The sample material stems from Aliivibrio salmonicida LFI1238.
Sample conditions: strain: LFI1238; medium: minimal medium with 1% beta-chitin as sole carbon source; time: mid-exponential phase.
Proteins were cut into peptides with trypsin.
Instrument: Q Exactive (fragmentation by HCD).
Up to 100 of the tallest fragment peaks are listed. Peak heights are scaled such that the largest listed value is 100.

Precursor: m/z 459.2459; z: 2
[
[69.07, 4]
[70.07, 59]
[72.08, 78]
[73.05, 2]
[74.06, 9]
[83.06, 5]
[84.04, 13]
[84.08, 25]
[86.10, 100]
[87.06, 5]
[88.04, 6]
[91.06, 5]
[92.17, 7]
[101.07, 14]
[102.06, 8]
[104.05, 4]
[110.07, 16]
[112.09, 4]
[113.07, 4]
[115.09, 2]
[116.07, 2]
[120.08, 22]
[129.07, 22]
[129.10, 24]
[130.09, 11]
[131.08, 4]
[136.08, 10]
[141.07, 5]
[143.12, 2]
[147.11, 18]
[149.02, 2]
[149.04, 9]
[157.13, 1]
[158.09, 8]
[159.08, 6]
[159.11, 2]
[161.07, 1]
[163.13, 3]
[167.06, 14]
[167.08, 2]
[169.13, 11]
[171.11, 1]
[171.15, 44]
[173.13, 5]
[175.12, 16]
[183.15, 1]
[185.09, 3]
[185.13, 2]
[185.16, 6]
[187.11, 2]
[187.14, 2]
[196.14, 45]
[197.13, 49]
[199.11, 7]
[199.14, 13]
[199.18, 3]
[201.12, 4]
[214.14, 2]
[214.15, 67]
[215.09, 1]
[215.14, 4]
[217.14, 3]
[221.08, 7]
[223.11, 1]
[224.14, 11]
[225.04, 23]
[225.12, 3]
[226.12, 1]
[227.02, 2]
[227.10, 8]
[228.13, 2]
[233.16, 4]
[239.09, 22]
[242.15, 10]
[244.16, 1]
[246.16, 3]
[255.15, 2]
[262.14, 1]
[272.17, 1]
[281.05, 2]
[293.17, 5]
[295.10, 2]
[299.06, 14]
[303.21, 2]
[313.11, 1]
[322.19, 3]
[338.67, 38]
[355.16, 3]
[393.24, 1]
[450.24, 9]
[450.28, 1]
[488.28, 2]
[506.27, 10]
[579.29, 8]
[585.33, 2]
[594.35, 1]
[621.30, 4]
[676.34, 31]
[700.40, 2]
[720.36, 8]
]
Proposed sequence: QIPEQFR (confident)
PTMs: none | Molecular formula: C41H64N12O12 | Precursor mass error: +0.6 ppm | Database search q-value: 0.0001 | Source protein: peptidase Do (VSAL_I2667, B6ELY8)
Fragment matches:
m/z 70.07: Imm-P
m/z 84.04: Imm-E-H2O
m/z 86.10: Imm-L/I
m/z 101.07: a1
m/z 102.06: Imm-E
m/z 112.09: Imm-R-NH3
m/z 120.08: Imm-F
m/z 158.09: y1-NH3
m/z 175.12: y1
m/z 214.15: a2
m/z 224.14: b2-H2O
m/z 225.12: b2-NH3
m/z 242.15: b2
m/z 322.19: y2
m/z 338.67: y5²⁺
m/z 355.16: int. PEQ
m/z 450.24: y3
m/z 579.29: y4
m/z 676.34: y5